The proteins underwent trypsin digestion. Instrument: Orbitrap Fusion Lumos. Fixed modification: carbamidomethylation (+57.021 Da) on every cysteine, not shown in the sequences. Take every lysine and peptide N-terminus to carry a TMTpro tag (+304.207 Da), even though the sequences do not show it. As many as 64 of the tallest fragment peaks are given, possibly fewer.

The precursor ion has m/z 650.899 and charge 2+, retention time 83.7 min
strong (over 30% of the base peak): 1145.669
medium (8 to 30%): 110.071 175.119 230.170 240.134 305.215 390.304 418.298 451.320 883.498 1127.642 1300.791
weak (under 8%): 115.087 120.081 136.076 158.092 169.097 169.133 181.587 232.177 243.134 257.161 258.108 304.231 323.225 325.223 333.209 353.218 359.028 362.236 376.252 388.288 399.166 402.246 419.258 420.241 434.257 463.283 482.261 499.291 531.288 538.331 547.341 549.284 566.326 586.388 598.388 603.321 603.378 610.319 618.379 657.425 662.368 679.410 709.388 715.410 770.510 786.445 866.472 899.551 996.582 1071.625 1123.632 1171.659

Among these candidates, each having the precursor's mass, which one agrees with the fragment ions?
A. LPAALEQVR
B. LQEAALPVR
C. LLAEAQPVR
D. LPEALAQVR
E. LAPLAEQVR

Candidate A: LPAALEQVR. How many b and y ions match? 11 for A, 3 for B, 4 for C, 6 for D and 9 for E.

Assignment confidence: 99%
Fragment ions: 175.119 is y1, 402.246 is y3, 531.288 is y4, 715.410 is y6, 786.445 is y7, 883.498 is y8, 418.298 is b1, 586.388 is b3, 657.425 is b4, 770.510 is b5, 899.551 is b6, 158.092 is y1-NH3, 257.161 is y2-NH3, 866.472 is y8-NH3, 390.304 is a1, 1300.791 is parent, 240.134 is internal PAA, 353.218 is internal PAAL, 482.261 is internal PAALE, 610.319 is internal PAALEQ, 305.215 is tag ion